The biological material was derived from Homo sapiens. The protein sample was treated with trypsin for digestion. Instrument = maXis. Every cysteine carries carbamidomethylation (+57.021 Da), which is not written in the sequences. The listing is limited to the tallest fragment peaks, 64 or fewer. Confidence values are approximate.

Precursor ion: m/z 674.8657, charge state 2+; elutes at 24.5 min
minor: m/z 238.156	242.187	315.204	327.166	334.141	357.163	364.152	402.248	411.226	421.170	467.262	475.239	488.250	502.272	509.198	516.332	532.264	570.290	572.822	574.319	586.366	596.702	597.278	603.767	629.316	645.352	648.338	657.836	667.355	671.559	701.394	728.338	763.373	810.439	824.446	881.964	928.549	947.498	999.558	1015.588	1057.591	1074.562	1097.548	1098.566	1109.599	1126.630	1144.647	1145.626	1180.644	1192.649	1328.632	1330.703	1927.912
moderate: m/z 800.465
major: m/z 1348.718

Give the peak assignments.
1348.718 -> precursor, 800.465 -> y7, 701.394 -> y6, 1015.588 -> y9, 586.366 -> y5, 1126.630 -> y10-18, 928.549 -> y8, 648.338 -> b6, 402.248 -> y3, 572.822 -> y10^2+, 334.141 -> b3, 1144.647 -> y10, 763.373 -> b7, 421.170 -> b4, 315.204 -> internal SKV, 947.498 -> b9, 364.152 -> internal FES

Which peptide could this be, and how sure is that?
GFESKVDAILNR (confident, 99%)

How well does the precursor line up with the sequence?
Referenced to the computed m/z of 674.8646, the error is +1.6 ppm.

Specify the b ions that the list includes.
b3, b4, b6, b7 and b9.

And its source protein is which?
Collagen alpha-3(VI) chain (COL6A3, P12111), residues 1857 to 1868.